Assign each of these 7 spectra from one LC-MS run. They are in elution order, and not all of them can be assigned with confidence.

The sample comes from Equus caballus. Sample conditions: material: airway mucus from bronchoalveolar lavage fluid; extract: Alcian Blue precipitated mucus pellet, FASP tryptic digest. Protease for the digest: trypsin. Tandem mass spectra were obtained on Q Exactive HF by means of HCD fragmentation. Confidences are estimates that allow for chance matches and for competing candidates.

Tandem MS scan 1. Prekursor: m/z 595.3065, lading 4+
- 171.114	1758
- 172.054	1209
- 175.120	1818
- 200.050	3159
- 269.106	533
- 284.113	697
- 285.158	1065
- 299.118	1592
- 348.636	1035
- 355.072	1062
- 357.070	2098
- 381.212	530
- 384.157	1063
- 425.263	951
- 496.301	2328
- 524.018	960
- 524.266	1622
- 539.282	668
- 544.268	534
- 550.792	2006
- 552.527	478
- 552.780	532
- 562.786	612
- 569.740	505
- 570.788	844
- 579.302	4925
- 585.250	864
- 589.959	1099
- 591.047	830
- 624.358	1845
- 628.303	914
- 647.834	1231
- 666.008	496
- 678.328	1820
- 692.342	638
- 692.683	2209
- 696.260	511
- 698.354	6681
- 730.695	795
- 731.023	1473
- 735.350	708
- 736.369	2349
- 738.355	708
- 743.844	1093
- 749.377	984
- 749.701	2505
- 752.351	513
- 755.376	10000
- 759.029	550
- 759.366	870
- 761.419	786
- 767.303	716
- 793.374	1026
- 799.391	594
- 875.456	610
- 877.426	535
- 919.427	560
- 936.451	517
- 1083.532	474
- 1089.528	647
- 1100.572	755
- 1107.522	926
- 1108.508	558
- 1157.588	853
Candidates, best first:
* IGNPLDRDTTHGPQNHQAHLR with an M+1 precursor (confidence 0.99)
Cleavages seen: 16 of 20
Precursor neutral mass: 2377.197 Da (M+1 peak)
Fragment ions: [(755.376, "y20+++"), (698.354, "y12++"), (579.302, "y10++"), (736.369, "y19+++"), (496.301, "y4+"), (550.792, "y9++"), (624.358, "y5+"), (175.120, "y1+"), (171.114, "b2+"), (524.266, "y18++++ isotope"), (647.834, "y11++"), (589.959, "y15+++"), (285.158, "b3+"), (524.018, "y18++++"), (425.263, "y3+"), (628.303, "y16+++"), (1157.588, "y10+"), (570.788, "y10-NH3++"), (761.419, "y6+"), (1100.572, "y9+"), (875.456, "y7+"), (877.426, "b16++"), (552.780, "y19++++ isotope"), (381.212, "y6++"), (666.008, "y17+++"), (552.527, "y19++++"), (1083.532, "b10+")]

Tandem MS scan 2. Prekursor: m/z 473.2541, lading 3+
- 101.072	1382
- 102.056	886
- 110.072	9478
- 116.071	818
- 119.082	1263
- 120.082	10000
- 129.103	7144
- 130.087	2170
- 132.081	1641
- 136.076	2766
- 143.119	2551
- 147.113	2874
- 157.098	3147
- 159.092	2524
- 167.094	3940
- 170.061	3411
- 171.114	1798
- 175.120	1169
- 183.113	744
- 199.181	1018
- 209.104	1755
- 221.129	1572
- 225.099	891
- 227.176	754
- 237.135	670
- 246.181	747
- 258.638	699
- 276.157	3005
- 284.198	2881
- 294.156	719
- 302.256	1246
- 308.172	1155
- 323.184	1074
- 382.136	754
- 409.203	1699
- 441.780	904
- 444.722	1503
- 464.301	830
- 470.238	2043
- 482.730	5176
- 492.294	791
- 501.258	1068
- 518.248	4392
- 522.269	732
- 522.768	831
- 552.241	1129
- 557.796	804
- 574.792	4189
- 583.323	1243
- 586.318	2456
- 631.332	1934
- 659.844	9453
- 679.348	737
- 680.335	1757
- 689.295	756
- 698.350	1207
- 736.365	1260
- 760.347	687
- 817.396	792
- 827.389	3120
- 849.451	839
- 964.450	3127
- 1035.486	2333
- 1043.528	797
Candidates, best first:
* VGLLAHEDIH(+57.02)KE (confidence 0.70)
Precursor neutral mass: 1416.740 Da
Fragment ions: [(110.072, "H immonium"), (659.844, "y11++"), (129.103, "a2+"), (482.730, "y7++"), (518.248, "y8++"), (574.792, "y9++"), (157.098, "b2+"), (964.450, "y7+"), (827.389, "y6+"), (276.157, "y2+"), (284.198, "internal-GLL"), (143.119, "internal-GL-CO"), (1035.486, "y8+"), (470.238, "y3+"), (631.332, "y10++"), (171.114, "internal-GL"), (680.335, "y5-H2O+"), (209.104, "internal-AH"), (583.323, "y4+"), (698.350, "y5+"), (308.172, "internal-IH(+57.02)"), (552.241, "internal-EDIH(+57.02)"), (323.184, "internal-H(+57.02)K"), (199.181, "internal-LL-CO"), (102.056, "E immonium"), (227.176, "internal-LL"), (382.136, "internal-HED")]

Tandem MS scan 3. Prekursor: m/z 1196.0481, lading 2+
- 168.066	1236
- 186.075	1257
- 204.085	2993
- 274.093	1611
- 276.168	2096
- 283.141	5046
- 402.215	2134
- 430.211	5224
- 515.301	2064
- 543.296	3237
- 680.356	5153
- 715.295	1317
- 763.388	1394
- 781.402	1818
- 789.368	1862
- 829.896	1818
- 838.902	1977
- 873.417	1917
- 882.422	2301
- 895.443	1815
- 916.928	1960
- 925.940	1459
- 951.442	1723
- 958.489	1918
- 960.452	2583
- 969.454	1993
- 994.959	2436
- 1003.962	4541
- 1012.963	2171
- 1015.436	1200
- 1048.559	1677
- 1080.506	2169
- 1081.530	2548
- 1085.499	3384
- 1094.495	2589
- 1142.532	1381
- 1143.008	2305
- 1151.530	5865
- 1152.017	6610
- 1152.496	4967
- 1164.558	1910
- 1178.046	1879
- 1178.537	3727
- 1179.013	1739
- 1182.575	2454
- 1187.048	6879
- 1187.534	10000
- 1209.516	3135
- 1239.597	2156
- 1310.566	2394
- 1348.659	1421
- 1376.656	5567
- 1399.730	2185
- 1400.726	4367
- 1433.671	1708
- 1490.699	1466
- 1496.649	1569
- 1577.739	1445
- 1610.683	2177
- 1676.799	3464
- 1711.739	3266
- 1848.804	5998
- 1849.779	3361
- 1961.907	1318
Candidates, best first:
* PGQFIHTNWTGHGGSVSSSSYNA (confidence 0.99)
Cleavages seen: 20 of 22
Precursor neutral mass: 2390.082 Da
Fragment ions: [(1187.534, "precursor-NH3++"), (1187.048, "precursor-H2O++"), (1848.804, "y18+"), (1151.530, "b22++"), (1376.656, "b12+"), (430.211, "b4+"), (680.356, "b6+"), (283.141, "b3+"), (1152.496, "y12+"), (1003.962, "b20-H2O++"), (1676.799, "b16+"), (1085.499, "b21-H2O++"), (1711.739, "y17+"), (543.296, "b5+"), (1209.516, "y13+"), (1094.495, "b21++"), (960.452, "b19-H2O++"), (1081.530, "b9+"), (1182.575, "b10+"), (1310.566, "y14+"), (1143.008, "b22-NH3++"), (882.422, "b17++"), (1610.683, "y16+"), (1012.963, "b20++"), (1239.597, "b11+"), (402.215, "a4+"), (515.301, "a5+"), (969.454, "b19++"), (838.902, "b16++"), (916.928, "b18-H2O++"), (873.417, "b17-H2O++"), (1164.558, "b10-H2O+"), (789.368, "b15++"), (781.402, "b7+"), (829.896, "b16-H2O++"), (895.443, "b8+"), (1433.671, "b13+"), (1496.649, "y15+"), (1490.699, "b14+"), (925.940, "b18++"), (1577.739, "b15+"), (1348.659, "a12+"), (763.388, "b7-H2O+"), (715.295, "y7+"), (1015.436, "y11+")]

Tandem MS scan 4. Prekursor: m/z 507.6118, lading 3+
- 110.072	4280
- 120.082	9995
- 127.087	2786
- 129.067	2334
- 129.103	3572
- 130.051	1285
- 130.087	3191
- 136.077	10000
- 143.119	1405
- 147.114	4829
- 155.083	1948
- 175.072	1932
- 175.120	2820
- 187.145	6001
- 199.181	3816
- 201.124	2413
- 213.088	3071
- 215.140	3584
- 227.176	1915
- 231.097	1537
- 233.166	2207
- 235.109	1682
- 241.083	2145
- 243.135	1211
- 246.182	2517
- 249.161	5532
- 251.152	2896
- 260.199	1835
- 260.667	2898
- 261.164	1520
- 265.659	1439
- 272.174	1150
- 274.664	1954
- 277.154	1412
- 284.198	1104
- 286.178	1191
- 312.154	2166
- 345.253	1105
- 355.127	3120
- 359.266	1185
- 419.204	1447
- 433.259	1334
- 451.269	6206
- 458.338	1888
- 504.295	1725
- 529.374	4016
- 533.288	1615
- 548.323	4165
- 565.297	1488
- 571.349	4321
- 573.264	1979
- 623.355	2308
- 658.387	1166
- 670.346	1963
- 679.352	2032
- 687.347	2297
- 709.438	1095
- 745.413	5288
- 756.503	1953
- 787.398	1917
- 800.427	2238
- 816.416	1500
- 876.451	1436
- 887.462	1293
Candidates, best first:
* LHVTPPMSSPDVLK (confidence 0.99)
Cleavages seen: 10 of 13
Precursor neutral mass: 1519.814 Da
Fragment ions: [(451.269, "b4+"), (745.413, "y7+"), (147.114, "y1+"), (571.349, "y5+"), (110.072, "H immonium"), (548.323, "b5+"), (129.103, "y1-H2O+"), (130.087, "y1-NH3+"), (251.152, "b2+"), (274.664, "b5++"), (260.199, "y2+"), (265.659, "b5-H2O++"), (876.451, "y8+"), (433.259, "b4-H2O+"), (286.178, "y5++"), (359.266, "y3+"), (658.387, "y6+")]

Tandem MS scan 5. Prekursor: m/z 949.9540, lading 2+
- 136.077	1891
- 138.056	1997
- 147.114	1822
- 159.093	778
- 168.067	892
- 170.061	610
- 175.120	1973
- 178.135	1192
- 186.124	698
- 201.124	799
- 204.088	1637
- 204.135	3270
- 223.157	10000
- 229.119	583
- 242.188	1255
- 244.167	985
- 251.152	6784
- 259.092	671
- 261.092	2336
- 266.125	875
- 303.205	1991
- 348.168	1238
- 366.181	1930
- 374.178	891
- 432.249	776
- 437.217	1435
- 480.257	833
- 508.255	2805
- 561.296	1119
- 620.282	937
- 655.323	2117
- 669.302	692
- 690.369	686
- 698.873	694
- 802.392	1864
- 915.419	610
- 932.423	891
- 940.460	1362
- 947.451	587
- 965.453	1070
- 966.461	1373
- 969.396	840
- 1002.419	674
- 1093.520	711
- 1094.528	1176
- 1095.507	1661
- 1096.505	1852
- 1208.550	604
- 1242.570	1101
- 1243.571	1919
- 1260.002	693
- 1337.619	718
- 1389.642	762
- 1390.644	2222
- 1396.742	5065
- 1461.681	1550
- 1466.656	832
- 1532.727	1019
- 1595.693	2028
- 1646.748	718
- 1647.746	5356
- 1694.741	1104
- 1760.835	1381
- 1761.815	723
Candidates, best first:
* HIDAAFFYQNEEEVGK with an M+2 precursor (confidence 0.99)
Cleavages seen: 13 of 15
Precursor neutral mass: 1897.893 Da (M+2 peak)
Fragment ions: [(223.157, "a2+"), (251.152, "b2+"), (1647.746, "y14+ isotope"), (204.135, "y2+"), (508.255, "b5+"), (1390.644, "y11+ isotope"), (655.323, "b6+"), (303.205, "y3+"), (366.181, "b3+"), (1243.571, "y10+ isotope"), (136.077, "Y immonium"), (802.392, "b7+"), (1096.505, "y9+ isotope"), (147.114, "y1+"), (1095.507, "y9+"), (437.217, "b4+"), (966.461, "b8+ isotope"), (348.168, "b3-H2O+"), (1094.528, "b9+ isotope"), (561.296, "y5+"), (1242.570, "y10+"), (965.453, "b8+"), (480.257, "a5+"), (201.124, "internal-ID-CO"), (432.249, "y4+"), (1389.642, "y11+"), (1646.748, "y14+"), (1093.520, "b9+"), (186.124, "y2-H2O+"), (259.092, "internal-EE"), (915.419, "y8-NH3+"), (947.451, "b8-H2O+"), (229.119, "internal-ID")]

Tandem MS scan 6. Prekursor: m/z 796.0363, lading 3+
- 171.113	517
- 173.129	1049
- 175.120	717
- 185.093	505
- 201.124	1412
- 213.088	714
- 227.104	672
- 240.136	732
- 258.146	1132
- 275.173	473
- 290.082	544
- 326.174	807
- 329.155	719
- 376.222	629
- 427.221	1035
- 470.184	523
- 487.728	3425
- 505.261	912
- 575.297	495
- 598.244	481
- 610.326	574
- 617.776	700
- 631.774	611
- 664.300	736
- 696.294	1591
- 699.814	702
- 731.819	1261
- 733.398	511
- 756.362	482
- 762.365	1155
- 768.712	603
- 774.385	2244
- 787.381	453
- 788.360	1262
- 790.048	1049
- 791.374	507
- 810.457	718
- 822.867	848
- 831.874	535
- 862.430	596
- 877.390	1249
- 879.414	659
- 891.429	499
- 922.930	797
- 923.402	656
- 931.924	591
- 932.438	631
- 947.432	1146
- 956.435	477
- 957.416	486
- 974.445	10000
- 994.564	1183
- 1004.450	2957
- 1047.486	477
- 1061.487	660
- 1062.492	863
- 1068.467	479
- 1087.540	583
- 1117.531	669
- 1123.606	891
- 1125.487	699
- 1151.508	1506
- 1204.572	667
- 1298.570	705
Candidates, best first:
* VTGLYAQEC(+57.02)EFIPDEQQTEK with an M+1 precursor (confidence 0.99)
Cleavages seen: 10 of 19
Precursor neutral mass: 2385.087 Da (M+1 peak)
Fragment ions: [(974.445, "y8+"), (487.728, "y8++"), (1004.450, "b9-H2O+"), (1151.508, "b10+"), (201.124, "b2+"), (877.390, "y7+"), (762.365, "y6+"), (258.146, "b3+"), (173.129, "a2+"), (505.261, "y4+"), (326.174, "internal-IPD"), (240.136, "b3-H2O+"), (213.088, "internal-PD"), (1298.570, "b11+"), (862.430, "b8+"), (1087.540, "y9+"), (290.082, "internal-EC(+57.02)"), (171.113, "internal-GL"), (733.398, "b7+"), (185.093, "internal-PD-CO"), (957.416, "y8-NH3+"), (956.435, "y8-H2O+")]

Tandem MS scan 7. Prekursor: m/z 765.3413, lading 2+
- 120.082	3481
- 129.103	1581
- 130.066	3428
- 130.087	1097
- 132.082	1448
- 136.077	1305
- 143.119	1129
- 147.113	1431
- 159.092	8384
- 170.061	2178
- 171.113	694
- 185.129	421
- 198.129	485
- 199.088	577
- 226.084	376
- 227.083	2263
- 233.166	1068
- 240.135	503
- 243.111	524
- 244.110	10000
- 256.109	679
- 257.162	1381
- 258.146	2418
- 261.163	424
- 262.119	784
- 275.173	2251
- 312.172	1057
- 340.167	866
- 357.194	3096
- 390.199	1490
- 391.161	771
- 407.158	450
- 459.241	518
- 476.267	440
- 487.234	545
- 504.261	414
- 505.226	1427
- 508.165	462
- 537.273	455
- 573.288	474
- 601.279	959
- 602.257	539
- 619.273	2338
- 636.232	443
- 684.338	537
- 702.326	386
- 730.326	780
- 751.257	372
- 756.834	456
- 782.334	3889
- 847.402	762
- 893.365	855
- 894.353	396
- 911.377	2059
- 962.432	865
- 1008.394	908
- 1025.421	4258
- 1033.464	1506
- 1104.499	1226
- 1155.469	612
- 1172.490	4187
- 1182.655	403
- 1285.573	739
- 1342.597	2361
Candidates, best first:
* WGLFNEYNDDQK with an M+1 precursor (confidence 0.99)
Cleavages seen: 11 of 11
Precursor neutral mass: 1528.668 Da (M+1 peak)
Fragment ions: [(244.110, "b2+"), (159.092, "W immonium"), (1025.421, "y8+"), (1172.490, "y9+"), (782.334, "y6+"), (120.082, "F immonium"), (357.194, "b3+"), (258.146, "y2-NH3+"), (1342.597, "y11+"), (619.273, "y5+"), (275.173, "y2+"), (911.377, "y7+"), (129.103, "y1-H2O+"), (390.199, "y3+"), (147.113, "y1+"), (505.226, "y4+"), (257.162, "y2-H2O+"), (136.077, "Y immonium"), (143.119, "internal-GL-CO"), (130.087, "y1-NH3+"), (233.166, "internal-LF-CO"), (601.279, "b5-NH3+"), (1008.394, "y8-NH3+"), (262.119, "internal-FN"), (730.326, "b6-NH3+"), (391.161, "internal-FNE"), (1285.573, "y10+"), (171.113, "internal-GL"), (1155.469, "y9-NH3+"), (508.165, "internal-YNDD"), (407.158, "internal-NEY"), (476.267, "a4+"), (261.163, "internal-LF"), (504.261, "b4+"), (894.353, "y7-NH3+")]